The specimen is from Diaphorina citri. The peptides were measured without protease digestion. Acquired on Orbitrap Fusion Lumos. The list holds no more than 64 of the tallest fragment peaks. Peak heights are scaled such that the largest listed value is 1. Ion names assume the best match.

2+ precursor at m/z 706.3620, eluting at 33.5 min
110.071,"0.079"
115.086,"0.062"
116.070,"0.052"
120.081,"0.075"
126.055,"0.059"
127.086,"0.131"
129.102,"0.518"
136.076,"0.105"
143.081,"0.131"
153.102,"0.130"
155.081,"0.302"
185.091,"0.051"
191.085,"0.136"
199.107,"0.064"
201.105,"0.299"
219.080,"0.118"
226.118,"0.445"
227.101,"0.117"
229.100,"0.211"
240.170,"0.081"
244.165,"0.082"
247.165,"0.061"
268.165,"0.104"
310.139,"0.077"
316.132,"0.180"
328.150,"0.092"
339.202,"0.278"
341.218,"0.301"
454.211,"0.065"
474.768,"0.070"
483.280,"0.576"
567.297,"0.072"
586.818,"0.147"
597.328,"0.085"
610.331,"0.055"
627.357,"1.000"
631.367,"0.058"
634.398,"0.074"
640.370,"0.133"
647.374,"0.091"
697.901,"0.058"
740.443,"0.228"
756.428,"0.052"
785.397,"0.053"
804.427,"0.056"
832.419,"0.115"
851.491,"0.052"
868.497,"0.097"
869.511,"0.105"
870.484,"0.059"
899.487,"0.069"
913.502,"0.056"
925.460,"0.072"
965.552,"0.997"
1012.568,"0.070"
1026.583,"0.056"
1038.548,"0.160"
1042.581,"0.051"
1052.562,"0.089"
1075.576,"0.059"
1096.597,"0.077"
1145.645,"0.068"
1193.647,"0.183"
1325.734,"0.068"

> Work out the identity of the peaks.
- y5, 627.357
- y6 +I, 740.443
- y7 +Q, 868.497
- y8 +P, 965.552
- y8²⁺, 483.280
- y9 +M, 1096.597
- y10 +P, 1193.647
- y10²⁺, 597.328
- b2 +SM, 219.080
- b3 +P, 316.132
- y5-NH3, 610.331
- y8-NH3²⁺, 474.768
- a2, 191.085
- internal-PQI, 339.202
- internal-PMPQ, 454.211
- internal-PMPQI, 567.297

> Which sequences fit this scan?
SMPMPQIPQRVQ
P(correct): 99%